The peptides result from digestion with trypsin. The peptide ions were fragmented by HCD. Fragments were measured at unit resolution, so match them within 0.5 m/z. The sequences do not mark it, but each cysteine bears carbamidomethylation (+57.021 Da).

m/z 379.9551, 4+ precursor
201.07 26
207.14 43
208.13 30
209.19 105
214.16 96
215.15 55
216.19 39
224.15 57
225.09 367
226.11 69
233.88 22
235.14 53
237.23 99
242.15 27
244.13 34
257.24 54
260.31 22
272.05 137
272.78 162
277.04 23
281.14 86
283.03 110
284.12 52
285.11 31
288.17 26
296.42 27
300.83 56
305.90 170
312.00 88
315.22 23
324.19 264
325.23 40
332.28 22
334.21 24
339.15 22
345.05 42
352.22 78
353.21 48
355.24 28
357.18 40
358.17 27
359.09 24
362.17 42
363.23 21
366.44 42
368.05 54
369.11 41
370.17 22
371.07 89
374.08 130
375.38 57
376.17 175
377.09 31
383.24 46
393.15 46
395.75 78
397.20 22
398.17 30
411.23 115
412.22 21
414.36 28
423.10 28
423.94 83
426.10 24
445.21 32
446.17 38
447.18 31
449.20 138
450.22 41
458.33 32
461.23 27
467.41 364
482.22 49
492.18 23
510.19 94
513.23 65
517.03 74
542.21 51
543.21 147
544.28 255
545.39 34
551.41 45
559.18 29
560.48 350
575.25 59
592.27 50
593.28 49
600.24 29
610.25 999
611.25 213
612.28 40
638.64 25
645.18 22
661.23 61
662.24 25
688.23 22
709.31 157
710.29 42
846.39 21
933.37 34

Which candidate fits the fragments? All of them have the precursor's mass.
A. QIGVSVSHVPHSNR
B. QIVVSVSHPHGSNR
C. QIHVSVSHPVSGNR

A (QIGVSVSHVPHSNR). Matching b and y ions: 22 for A, 9 for B and 13 for C.

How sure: very strong
Assigned peaks: 376.17 is y3; 513.23 is y4; 610.25 is y5; 709.31 is y6; 846.39 is y7; 423.94 is y7²⁺; 283.03 is y7³⁺; 933.37 is y8; 467.41 is y8²⁺; 312.00 is y8³⁺; 560.48 is y10²⁺; 374.08 is y10³⁺; 242.15 is b2; 398.17 is b4; 272.05 is y2-NH3; 225.09 is b2-NH3; 281.14 is b3-H2O; 214.16 is a2; 305.90 is y5²⁺ or y8-H2O³⁺; 377.09 is y3 isotope; 611.25 is y5 isotope; 710.29 is y6 isotope